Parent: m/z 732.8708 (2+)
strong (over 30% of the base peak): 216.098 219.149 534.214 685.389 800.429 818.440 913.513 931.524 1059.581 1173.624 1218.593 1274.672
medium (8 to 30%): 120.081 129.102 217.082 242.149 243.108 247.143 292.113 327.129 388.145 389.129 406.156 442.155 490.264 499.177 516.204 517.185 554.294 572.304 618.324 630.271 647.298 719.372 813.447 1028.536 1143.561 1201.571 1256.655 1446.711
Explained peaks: y3 +TDG (292.113), y4 +N (406.156), y5 +Q (534.214), y6 +I (647.298), y11 (1218.593), b2 +FV (247.143), b4 +KD (490.264), b5 +Q (618.324), b6 +T (719.372), b7 +V (818.440), b8 +I (931.524), b9 +Q (1059.581), b10 +N (1173.624), b11 +T (1274.672), y4-H2O (388.145), y4-NH3 (389.129), y5-H2O (516.204), y5-NH3 (517.185), y6-NH3 (630.271), y11-NH3 (1201.571), b7-H2O (800.429), b8-H2O (913.513), b11-H2O (1256.655), a2 (219.149), int. NT (216.098), int. TD (217.082), int. IQ (242.149), int. QN (243.108), Imm-F (120.081)
Assignment: FVKDQTVIQNTDG
Confidence in the match: 99%
Mods: none
Mass error: +1.0 ppm
Share of listed intensity explained: 82%
Cleavages seen: 9 of 12
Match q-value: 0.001
Taxon: Bos taurus

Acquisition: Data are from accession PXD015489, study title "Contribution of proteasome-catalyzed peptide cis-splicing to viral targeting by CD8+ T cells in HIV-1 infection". This one is from Homo sapiens. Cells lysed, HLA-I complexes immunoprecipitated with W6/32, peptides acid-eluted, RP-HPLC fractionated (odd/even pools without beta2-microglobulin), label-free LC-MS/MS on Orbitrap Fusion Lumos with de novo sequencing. The sample: strain: C8166; material: T cell line cells; treatment: uninfected; extract: HLA class I-bound peptides (W6/32 immunoprecipitation). No protease step here; the peptides were measured undigested. What were the spectra measured on? Orbitrap Fusion Lumos.